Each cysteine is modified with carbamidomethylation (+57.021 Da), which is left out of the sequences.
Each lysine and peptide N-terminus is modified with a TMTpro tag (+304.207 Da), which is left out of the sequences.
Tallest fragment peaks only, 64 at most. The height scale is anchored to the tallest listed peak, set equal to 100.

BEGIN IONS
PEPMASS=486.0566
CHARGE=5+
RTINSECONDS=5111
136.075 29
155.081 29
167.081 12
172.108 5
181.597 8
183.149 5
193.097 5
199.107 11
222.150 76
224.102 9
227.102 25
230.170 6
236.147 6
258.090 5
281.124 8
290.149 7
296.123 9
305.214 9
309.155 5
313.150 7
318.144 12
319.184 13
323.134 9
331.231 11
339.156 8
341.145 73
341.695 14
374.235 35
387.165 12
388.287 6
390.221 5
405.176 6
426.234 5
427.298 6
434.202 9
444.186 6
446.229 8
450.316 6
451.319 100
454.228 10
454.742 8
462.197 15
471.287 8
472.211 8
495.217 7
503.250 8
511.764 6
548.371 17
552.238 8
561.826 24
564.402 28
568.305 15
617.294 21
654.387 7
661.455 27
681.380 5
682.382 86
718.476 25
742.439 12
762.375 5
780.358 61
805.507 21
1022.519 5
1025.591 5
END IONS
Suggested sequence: S(+79.97)PPNPENIAPGYSGPLK, probability 99%
Mods: phosphorylation on S1
Chemical formula: C94[13C]14H171N22[15N]4O34P
Cleavages seen: 9 of 16
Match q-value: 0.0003
Source protein: Myozenin-2 (Myoz2, Q9JJW5)
Species: Mus musculus
Measured neutral mass: 2425.247 Da
Peak labels: immonium Y (136.08) | internal PG (155.08) | internal PE-28 (199.11) | internal PE (227.10) | cleaved tag (305.21) | internal PPN (309.16) | internal PGY (318.14) | internal NPE-18 (323.13) | y3^2+ (331.23) | internal NPE (341.15) | internal PGYS (405.18) | y1 (451.32) | internal PENI (454.23) | internal PGYSG (462.20) | b2-98 (471.29) | b1 (472.21) | internal PNPEN (552.24) | y8^2+ (561.83) | y2 (564.40) | y3 (661.46) | b4-98 (682.38) | y4 (718.48) | b4 (780.36) | y5 (805.51) | b7-98 (1022.52) | y7 (1025.59)

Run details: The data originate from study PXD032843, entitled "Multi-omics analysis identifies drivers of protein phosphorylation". Organism(s): Mus musculus. Enzyme used for proteolysis: trypsin. Method used for fragmentation: HCD.